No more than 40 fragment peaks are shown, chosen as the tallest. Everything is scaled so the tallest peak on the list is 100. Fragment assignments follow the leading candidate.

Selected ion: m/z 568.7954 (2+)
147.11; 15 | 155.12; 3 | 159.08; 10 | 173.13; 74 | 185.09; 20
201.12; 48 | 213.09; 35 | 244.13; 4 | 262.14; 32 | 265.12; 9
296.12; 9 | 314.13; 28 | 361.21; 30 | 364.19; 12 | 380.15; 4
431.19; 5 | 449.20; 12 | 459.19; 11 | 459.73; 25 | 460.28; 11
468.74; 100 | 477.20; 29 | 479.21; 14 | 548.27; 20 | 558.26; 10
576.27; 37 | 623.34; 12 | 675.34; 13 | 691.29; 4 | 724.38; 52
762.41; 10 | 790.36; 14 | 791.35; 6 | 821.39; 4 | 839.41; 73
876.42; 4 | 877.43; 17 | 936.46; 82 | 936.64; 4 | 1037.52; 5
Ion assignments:
ion	m/z
y1	147.11
a2	173.13
internal-PD-CO	185.09
b2	201.12
internal-PD	213.09
y2-H2O	244.13
y2	262.14
internal-TY	265.12
internal-TPD-H2O	296.12
internal-TPD	314.13
y3	361.21
internal-TYV	364.19
internal-DTY	380.15
y8-H2O++	459.73
y4	460.28
y8++	468.74
internal-PDTY	477.20
internal-DTYV	479.21
internal-PDTYV	576.27
y5	623.34
internal-PDTYVV	675.34
y6	724.38
y7	839.41
y8	936.46
y9	1037.52
Sequences that fit:
#1 VTPDTYVVDK (99%)
Modifications: none
Molecular formula: C51H81N11O18
Precursor error: +0.1 ppm
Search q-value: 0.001
Residues the ladder does not order: none

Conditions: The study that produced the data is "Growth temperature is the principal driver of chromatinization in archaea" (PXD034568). Sample conditions: organism: Methanomassiliicoccus luminyensis; strain: DSM 25720; material: cells; extract: whole cell extract; time: 10 days growth. The protease here was trypsin. Measured on Q Exactive (HCD).